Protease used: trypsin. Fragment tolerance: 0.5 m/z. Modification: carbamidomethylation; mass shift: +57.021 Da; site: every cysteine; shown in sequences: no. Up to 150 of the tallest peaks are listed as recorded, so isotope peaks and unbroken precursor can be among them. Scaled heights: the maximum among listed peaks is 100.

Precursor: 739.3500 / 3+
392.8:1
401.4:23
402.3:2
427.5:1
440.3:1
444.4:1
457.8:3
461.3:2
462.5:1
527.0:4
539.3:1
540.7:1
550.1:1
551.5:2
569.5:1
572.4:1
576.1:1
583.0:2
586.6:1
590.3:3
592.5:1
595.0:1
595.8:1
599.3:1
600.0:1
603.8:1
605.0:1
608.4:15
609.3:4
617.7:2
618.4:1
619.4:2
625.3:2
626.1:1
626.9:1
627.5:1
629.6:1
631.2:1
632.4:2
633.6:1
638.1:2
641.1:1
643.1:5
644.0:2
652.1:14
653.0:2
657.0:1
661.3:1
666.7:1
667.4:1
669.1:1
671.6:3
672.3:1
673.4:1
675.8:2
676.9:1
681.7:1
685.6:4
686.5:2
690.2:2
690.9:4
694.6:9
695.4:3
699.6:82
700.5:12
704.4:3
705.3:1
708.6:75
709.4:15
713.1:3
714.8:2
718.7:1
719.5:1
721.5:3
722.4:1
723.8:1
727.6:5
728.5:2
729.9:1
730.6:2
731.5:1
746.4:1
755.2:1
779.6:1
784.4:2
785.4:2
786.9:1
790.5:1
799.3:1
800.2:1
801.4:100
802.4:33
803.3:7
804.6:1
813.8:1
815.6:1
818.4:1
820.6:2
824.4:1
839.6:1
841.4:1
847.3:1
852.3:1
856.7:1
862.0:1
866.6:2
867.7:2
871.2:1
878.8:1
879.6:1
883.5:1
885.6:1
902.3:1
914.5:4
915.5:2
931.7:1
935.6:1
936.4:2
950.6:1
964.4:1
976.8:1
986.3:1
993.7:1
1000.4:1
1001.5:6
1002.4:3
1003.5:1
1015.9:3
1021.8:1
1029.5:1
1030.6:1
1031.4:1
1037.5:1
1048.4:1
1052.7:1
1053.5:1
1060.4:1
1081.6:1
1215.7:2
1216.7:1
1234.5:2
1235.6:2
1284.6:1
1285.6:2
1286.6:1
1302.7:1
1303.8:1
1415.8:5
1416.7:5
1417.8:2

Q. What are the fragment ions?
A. 461.3 (y4), 590.3 (y5 +E), 704.4 (y6 +N), 801.4 (y7 +P), 401.4 (y7++), 914.5 (y8 +I), 457.8 (y8++), 1001.5 (y9 +S), 675.8 (y11++ +WY), 866.6 (b8), 527.0 (b9++ +W), 608.4 (b10++ +Y), 652.1 (b11++ +S), 1415.8 (b12 +I), 708.6 (b12++), 699.6 (b12-H2O++), 462.5 (y4 isotope), 705.3 (y6 isotope), 802.4 (y7 isotope), 915.5 (y8 isotope), 1002.4 (y9 isotope), 1416.7 (b12 isotope)

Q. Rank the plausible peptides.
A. GEPRPTVEWYSIPNENGDR (0.99)

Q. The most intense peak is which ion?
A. At m/z 801.4 the ion is y7, which denotes the last 7 residues (PNENGDR), charge 1+.

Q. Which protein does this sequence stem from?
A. Neural cell adhesion molecule 1 (A0A8W8L2H7), residues 439 to 457; the same sequence is also encoded elsewhere (other genes: 3).

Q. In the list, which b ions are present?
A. b8, b9, b10, b11 and b12.

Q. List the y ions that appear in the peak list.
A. y4, y5, y6, y7, y8, y9 and y11.